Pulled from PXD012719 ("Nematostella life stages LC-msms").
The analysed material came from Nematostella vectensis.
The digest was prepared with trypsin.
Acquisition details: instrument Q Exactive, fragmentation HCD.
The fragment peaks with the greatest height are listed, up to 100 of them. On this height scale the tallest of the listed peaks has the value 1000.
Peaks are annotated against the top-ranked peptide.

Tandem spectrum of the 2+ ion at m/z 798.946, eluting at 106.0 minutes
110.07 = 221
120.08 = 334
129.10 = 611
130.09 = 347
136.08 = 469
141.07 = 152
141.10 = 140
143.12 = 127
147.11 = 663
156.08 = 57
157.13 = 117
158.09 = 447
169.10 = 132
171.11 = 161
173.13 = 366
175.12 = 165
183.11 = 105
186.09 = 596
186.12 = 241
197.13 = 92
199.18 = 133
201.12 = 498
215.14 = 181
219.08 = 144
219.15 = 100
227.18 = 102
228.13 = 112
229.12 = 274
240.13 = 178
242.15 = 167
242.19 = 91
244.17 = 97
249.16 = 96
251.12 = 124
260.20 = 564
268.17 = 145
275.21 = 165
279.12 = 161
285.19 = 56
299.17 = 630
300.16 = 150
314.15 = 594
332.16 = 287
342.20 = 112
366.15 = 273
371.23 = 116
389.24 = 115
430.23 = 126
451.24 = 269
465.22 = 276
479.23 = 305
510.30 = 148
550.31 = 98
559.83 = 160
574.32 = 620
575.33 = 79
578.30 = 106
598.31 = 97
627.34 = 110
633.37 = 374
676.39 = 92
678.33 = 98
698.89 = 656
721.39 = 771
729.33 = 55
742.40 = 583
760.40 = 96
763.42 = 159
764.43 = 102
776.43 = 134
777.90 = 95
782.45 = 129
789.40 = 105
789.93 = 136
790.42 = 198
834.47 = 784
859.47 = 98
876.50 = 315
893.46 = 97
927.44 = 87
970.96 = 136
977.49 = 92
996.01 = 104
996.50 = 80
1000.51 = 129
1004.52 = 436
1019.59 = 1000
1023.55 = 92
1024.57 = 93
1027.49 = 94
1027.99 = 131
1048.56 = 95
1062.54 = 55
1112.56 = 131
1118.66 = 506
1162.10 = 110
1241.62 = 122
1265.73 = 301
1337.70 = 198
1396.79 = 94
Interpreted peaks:
1019.59 → y8
834.47 → y7
721.39 → y6
147.11 → y1
698.89 → y11++
574.32 → y5
129.10 → y1-H2O
186.09 → int GQ
314.15 → b3-H2O
742.40 → y12++
260.20 → y2
1118.66 → y9
201.12 → b2
158.09 → int GQ-CO
633.37 → y10++
173.13 → a2
130.09 → y1-NH3
120.08 → imm. F
876.50 → b7
479.23 → b4
1265.73 → y10
332.16 → b3
465.22 → int SMFV
366.15 → int SMF
451.24 → a4
1337.70 → b11
279.12 → int MF
559.83 → y9++
763.42 → b6
510.30 → y8++
219.08 → int SM
251.12 → int MF-CO
371.23 → y3-H2O
389.24 → y3
578.30 → b5
183.11 → b2-H2O
550.31 → a5
859.47 → b7-NH3
242.19 → y2-H2O
285.19 → int VK[+57.0215]
Possible sequences:
- ISMFVK[+57.0215]LFGQELK - 0.90
Mods: carbamidomethylation on K6 | Theoretical neutral mass: 1595.8745 Da | Explained intensity: 62% | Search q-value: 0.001 | Measured neutral mass: 1595.877 Da | Residues the ladder does not order: G9-Q10